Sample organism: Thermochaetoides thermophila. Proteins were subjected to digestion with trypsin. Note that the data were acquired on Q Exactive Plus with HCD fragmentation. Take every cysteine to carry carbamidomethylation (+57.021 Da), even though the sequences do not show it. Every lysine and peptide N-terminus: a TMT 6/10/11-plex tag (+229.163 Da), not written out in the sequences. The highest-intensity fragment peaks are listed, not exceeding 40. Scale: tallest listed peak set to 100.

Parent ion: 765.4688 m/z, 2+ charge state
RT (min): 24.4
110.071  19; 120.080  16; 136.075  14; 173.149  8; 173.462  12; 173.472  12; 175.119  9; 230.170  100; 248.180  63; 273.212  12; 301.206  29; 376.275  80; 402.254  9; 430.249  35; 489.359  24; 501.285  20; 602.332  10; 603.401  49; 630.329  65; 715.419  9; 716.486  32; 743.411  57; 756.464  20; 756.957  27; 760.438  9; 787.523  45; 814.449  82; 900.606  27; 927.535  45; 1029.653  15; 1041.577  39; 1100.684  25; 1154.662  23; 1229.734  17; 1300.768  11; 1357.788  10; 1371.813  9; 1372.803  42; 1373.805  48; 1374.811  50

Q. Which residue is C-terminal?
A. Lysine, i.e. K.

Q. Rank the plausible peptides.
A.
* AEAELAINIK 99%

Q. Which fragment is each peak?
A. 230.170 -> whole tag, 814.449 -> b6+, 376.275 -> y1+, 630.329 -> b4+, 743.411 -> b5+, 603.401 -> y3+, 927.535 -> b7+, 787.523 -> y5+, 1041.577 -> b8+, 430.249 -> b2+, 716.486 -> y4+, 301.206 -> b1+, 756.957 -> prec-NH3++, 900.606 -> y6+, 1100.684 -> y8+, 489.359 -> y2+, 1154.662 -> b9+, 501.285 -> b3+, 756.464 -> prec-H2O++, 1229.734 -> y9+, 1029.653 -> y7+, 273.212 -> a1+, 602.332 -> a4+, 402.254 -> a2+, 715.419 -> a5+